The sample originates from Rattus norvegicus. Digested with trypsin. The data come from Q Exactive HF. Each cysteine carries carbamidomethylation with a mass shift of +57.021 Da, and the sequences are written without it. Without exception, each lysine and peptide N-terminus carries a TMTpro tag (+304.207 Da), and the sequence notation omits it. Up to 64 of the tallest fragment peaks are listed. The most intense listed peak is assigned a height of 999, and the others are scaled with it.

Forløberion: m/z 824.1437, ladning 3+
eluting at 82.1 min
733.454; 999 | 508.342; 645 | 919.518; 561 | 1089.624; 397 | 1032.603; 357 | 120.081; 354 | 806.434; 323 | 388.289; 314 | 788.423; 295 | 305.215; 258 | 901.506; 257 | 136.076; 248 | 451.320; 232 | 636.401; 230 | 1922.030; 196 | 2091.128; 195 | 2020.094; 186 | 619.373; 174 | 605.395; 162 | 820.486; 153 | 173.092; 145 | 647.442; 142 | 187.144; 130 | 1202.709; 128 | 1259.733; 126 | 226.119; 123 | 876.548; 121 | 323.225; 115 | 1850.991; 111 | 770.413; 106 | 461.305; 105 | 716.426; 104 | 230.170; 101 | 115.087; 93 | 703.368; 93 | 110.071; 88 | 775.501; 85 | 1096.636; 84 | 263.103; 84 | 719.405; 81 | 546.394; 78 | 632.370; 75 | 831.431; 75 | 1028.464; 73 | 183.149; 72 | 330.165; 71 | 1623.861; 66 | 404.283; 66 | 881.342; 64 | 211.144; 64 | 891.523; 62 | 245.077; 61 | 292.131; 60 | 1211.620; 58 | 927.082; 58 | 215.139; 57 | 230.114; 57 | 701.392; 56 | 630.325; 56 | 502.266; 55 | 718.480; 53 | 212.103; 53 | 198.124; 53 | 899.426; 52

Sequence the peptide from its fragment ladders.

Neutral precursor mass: 2469.409 Da, from m/z 824.1437 at charge 3+.

y ladder, read from the C-terminal end, beginning with water plus a proton (19.018):
y2 173.092: +154.074 = tentatively G + P, order unknown
y3 605.395: +432.303 = K(+304.21)
y4 718.480: +113.085 = L/I
Between the last y ion and the whole peptide (MH+): 1751.94 = a stretch of undetermined residues

b ions: N-terminus first, starting mass one proton (1.007):
b1 404.283: +403.276 = V with the terminal +304.21
b3 632.370: +228.087 = tentatively M + P, or N + N, order unknown
b4 719.405: +87.035 = S
b5 806.434: +87.029 = S
b6 919.518: +113.084 = L/I
b7 1032.603: +113.085 = L/I
b8 1089.624: +57.021 = G
b9 1202.709: +113.085 = L/I
b10 1259.733: +57.024 = G

Across the two ladders, b 1259.733 to the complement of y 718.480: 493.21 = a stretch of undetermined residues

Together the steps give V[228.087 Da]SSLLGLG[493.21 Da]LK[154.074 Da], with each open stretch written as its mass. I and L are not distinguished.

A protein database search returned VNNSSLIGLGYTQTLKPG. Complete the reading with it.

- NN: calculated 228.086, observed 228.087
- YTQT: calculated 493.217, observed 493.21
- PG: calculated 154.074, observed 154.074
Peptide mass: 2469.409 Da (calculated).

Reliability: 99%
Ions assigned: y2+ (173.09), y3+ (605.40), y4+ (718.48), b1+ (404.28), b3+ (632.37), b4+ (719.41), b5+ (806.43), b6+ (919.52), b7+ (1032.60), b8+ (1089.62), b9+ (1202.71), b10+ (1259.73), b4-H2O+ (701.39), b5-H2O+ (788.42), b6-H2O+ (901.51), a6+ (891.52), internal TLK (647.44), internal QTLK (775.50), imm. Y (136.08), intact tag (305.22)